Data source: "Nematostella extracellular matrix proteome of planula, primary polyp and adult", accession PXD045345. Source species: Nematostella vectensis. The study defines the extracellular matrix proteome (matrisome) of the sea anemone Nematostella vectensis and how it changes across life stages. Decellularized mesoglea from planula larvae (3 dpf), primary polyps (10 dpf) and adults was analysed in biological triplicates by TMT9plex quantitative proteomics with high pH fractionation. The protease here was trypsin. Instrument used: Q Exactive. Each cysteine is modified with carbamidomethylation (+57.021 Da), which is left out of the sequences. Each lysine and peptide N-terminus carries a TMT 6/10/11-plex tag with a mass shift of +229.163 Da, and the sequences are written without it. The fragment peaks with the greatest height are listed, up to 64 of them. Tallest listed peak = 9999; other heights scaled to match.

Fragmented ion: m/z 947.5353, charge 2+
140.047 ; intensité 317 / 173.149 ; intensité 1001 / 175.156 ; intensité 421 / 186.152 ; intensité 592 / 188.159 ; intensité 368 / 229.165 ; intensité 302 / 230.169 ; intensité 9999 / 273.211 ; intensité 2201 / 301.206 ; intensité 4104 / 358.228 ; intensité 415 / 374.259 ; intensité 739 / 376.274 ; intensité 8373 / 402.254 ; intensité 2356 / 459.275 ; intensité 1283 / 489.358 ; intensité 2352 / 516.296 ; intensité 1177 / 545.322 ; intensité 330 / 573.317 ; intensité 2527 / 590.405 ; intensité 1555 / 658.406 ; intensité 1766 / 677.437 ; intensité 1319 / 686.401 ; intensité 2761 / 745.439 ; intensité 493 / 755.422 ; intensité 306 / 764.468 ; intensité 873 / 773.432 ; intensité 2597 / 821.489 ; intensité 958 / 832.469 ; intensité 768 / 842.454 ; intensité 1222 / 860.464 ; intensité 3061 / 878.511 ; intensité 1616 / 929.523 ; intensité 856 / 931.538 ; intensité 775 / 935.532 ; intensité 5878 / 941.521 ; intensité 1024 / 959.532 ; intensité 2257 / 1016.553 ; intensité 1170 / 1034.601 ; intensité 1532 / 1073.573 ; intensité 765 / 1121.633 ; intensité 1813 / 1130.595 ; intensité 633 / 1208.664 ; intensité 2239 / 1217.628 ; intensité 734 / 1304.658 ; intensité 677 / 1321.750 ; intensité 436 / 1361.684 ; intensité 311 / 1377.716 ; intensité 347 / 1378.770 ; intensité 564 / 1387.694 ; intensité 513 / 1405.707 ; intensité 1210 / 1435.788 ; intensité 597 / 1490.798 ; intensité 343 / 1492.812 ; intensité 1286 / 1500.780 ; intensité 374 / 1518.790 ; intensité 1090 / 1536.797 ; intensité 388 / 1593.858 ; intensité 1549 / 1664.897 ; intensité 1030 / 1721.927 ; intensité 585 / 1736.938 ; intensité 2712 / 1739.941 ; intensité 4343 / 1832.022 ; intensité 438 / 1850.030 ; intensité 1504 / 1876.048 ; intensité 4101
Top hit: ATGGGLSSVGGGSSTIK, probability 99%
Chemical formula: C74[13C]8H142N20[15N]2O28
Intensity explained: 81%
Cleavages seen: 16 of 16
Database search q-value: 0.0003
Protein: Keratin, type II cytoskeletal 6B (KRT6B, P04259)
Species: Homo sapiens
Measured neutral mass: 1893.056 Da
Residues whose order the peaks leave open: none
Peak assignments: [(230.169, "tag ion"), (273.211, "a1"), (301.206, "b1"), (374.259, "a2"), (376.274, "y1"), (402.254, "b2"), (459.275, "b3"), (489.358, "y2"), (516.296, "b4"), (545.322, "a5"), (573.317, "b5"), (590.405, "y3"), (658.406, "a6"), (677.437, "y4"), (686.401, "b6"), (745.439, "a7"), (755.422, "b7-H2O"), (764.468, "y5"), (773.432, "b7"), (821.489, "y6"), (832.469, "a8"), (842.454, "b8-H2O"), (860.464, "b8"), (878.511, "y7"), (931.538, "a9"), (935.532, "y8"), (941.521, "b9-H2O"), (959.532, "b9"), (1016.553, "b10"), (1034.601, "y9"), (1073.573, "b11"), (1121.633, "y10"), (1130.595, "b12"), (1208.664, "y11"), (1217.628, "b13"), (1304.658, "b14"), (1321.750, "y12"), (1377.716, "a15"), (1378.770, "y13"), (1387.694, "b15-H2O"), (1405.707, "b15"), (1435.788, "y14"), (1490.798, "a16"), (1492.812, "y15"), (1500.780, "b16-H2O"), (1518.790, "b16"), (1593.858, "y16")]